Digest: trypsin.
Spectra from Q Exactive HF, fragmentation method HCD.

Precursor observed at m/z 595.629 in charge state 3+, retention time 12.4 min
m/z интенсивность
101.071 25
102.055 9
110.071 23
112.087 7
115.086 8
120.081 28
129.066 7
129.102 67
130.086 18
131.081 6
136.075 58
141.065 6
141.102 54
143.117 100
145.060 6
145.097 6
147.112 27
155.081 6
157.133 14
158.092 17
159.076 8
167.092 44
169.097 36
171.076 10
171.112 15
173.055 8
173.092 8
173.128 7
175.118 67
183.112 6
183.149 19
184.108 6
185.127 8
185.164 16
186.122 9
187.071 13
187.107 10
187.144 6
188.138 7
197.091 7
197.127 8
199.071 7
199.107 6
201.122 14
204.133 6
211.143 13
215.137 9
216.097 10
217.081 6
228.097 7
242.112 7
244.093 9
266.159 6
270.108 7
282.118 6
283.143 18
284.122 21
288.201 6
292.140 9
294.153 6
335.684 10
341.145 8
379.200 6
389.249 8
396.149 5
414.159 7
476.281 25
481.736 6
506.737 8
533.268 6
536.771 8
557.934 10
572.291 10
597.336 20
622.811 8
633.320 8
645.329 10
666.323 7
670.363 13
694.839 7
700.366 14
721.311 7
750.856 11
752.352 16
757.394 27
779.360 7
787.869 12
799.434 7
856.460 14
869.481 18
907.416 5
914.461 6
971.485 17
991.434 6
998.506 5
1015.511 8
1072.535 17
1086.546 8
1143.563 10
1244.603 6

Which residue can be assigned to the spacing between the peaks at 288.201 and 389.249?
The two peaks differ by 101.048; this matches threonine (T), residue mass 101.048.

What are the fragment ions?
175.118: y1 +R
288.201: y2 +I
389.249: y3 +T
476.281: y4 +S
670.363: y5 +H(cam)
335.684: y5^2
757.394: y6 +S
379.200: y6^2
856.460: y7 +V
971.485: y8 +D
1072.535: y9 +T
536.771: y9^2
1143.563: y10 +A
572.291: y10^2
622.811: y11^2 +T
666.323: y12^2 +S
694.839: y13^2 +G
752.352: y14^2 +D
787.869: y15^2 +A
557.934: y16^3 +P
211.143: b2 +LP
158.092: y1-17
186.122: y3-18^2
779.360: y15-17^2
183.149: a2
244.093: ADG internal
284.122: PAD internal
341.145: PADG internal
110.071: immonium H
112.087: immonium R-17

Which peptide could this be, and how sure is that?
LPADGSTATDVSH(cam)STIR (90%)